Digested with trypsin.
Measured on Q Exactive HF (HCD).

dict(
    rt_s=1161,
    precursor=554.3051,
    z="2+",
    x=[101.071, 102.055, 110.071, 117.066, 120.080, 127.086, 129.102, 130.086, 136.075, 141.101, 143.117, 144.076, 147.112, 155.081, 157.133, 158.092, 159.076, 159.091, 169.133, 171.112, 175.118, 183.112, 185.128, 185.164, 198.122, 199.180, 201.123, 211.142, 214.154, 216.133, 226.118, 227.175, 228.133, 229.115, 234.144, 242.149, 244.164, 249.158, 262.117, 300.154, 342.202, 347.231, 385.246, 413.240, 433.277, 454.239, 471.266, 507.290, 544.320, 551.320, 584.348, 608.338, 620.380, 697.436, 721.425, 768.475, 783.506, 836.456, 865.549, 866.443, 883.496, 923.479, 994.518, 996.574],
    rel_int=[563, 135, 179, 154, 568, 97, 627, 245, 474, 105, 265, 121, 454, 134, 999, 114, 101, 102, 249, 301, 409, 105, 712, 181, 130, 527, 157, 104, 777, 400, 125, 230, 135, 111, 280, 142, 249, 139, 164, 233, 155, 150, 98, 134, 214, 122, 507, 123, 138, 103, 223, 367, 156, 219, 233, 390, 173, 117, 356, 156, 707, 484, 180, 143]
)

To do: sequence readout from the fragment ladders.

The precursor at m/z 554.3051 with charge 2+ has a neutral mass of 1106.596 Da.

y fragments, read from the C-terminus, starting with one water and one proton (19.018):
y1 147.112: +128.094 = K
y2 234.144: +87.032 = S
y3 347.231: +113.087 = L/I
y5 551.320: +204.089 = possibly F + G (order not shown)
y6 608.338: +57.018 = G
y7 721.425: +113.087 = L/I
y8 836.456: +115.031 = D
y9 923.479: +87.023 = S
y10 994.518: +71.039 = A
End of the y ladder to MH+: 113.08 = L/I

These steps get as far as LASDLG{204.089}LSK, leaving the gaps open. Read L as L or I.

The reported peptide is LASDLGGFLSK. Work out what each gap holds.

204.089 = GF (calculated 204.090)
The peptide's calculated mass is 1106.597 Da.

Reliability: almost certain, 99%
Matched peaks: 120.080 [Imm-F], 129.102 [y1-H2O], 130.086 [y1-NH3], 147.112 [y1], 157.133 [a2], 185.128 [b2], 216.133 [y2-H2O], 228.133 [internal-LGG], 234.144 [y2], 244.164 [a3], 262.117 [internal-GGF], 347.231 [y3], 551.320 [y5], 608.338 [y6], 721.425 [y7], 836.456 [y8], 923.479 [y9], 994.518 [y10]